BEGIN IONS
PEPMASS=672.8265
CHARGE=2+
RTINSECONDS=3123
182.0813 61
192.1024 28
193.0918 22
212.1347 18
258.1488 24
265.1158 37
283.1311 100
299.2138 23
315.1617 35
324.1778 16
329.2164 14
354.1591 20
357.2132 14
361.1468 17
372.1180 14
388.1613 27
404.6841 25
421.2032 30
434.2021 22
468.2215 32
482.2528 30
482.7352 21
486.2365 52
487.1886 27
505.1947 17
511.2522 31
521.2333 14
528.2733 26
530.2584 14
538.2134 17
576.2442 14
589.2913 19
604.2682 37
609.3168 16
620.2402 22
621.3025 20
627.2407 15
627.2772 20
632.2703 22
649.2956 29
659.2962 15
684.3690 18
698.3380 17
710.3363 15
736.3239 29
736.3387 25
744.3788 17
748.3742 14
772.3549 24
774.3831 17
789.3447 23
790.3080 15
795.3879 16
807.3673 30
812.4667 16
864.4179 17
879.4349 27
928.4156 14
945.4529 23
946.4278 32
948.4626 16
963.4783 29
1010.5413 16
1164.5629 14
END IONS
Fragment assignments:
182.0813  y1 +Y
283.1311  y2 +T
609.3168  y6
649.2956  b6
736.3239  b7 +S
807.3673  b8 +A
265.1158  y2-18
421.2032  y4-18
948.4626  y10-18
1164.5629  y12-17
361.1468  b3-18
632.2703  b6-17
789.3447  b8-18
945.4529  b10-18
946.4278  b10-17
621.3025  a6
357.2132  internal-VSAV
Call: YSQGNVSAVGVTY (confidence 80%); something else (confidence 20%)
Precursor neutral mass: 1343.638 Da

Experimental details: Peptides were generated by digestion with trypsin. Data were collected on impact II.